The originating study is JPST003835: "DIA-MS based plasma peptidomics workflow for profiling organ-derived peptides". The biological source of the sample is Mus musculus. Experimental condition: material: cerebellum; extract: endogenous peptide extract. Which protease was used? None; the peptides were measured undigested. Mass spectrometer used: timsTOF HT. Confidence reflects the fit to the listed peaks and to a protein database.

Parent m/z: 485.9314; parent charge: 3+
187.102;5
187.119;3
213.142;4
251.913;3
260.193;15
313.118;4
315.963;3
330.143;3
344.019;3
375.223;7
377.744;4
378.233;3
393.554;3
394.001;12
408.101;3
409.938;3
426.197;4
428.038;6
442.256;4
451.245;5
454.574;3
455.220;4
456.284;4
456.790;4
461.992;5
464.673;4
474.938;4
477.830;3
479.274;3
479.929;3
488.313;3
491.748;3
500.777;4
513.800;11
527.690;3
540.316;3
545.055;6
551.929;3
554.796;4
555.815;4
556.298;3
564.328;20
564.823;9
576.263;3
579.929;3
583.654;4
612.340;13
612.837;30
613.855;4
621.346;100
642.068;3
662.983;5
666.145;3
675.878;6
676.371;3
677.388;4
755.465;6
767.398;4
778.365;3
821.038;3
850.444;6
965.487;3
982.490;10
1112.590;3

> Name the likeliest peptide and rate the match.
DVNTDRPGLLDLK - 0.99

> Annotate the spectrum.
260.193 y2+, 375.223 y3+, 378.233 y7++, 456.284 y8++, 456.790 y8++ iso1, 479.929 precursor-H2O+++, 488.313 y4+, 513.800 y9++, 555.815 y10-NH3++, 564.328 y10++, 612.340 y11-H2O++, 612.837 y11-NH3++, 621.346 y11++, 755.465 y7+

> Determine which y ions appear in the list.
y2, y3, y4, y7, y8, y9, y10 and y11.